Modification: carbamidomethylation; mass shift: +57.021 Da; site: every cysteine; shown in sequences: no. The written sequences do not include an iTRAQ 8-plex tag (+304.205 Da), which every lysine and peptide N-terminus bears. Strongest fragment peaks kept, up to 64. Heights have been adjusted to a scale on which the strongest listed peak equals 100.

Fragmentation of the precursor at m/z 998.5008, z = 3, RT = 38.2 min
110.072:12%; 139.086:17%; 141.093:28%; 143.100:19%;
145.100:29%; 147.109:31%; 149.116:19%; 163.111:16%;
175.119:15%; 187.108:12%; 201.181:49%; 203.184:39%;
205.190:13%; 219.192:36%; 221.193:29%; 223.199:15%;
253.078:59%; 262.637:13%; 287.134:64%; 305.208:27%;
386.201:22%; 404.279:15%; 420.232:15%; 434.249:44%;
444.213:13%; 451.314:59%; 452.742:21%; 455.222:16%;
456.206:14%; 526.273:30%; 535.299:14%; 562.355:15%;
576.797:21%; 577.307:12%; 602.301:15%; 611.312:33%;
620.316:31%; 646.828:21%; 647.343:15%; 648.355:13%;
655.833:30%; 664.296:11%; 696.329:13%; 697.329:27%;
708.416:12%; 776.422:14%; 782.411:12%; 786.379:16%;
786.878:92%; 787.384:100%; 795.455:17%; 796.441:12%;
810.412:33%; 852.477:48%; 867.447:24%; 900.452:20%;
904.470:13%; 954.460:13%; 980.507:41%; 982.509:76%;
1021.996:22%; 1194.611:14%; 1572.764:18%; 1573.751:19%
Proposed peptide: RGEEQFTSAFDVQENVGSEQK 99%
PTMs: only the fixed ones; Precursor mass error: -6.1 ppm; Intensity explained: 38%; Bond coverage: 13 of 20; Source protein: Uncharacterized protein (C7M84_009146, A0A3R7M492); Protein's organism: Penaeus vannamei
Ion assignments: y1 at 451.314, y3 at 708.416, y4 at 795.455, y5 at 852.477, y8 at 1194.611, b4 at 776.422, b5 at 904.470, b5^2 at 452.742, b6^2 at 526.273, b7^2 at 576.797, b8^2 at 620.316, b9^2 at 655.833, b11 at 1572.764, b11^2 at 786.878, b13^2 at 900.452, b15^2 at 1021.996, y2-NH3 at 562.355, b8-H2O^2 at 611.312, b9-H2O^2 at 646.828, b11^2 iso1 at 787.384

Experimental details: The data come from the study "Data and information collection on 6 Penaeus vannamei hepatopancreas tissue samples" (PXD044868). The biological material was derived from Penaeus vannamei. Experimental condition: material: hepatopancreas; treatment: white spot syndrome virus infection; time: 12 h post infection. The digest was prepared with trypsin. Note that the instrument was Q Exactive HF.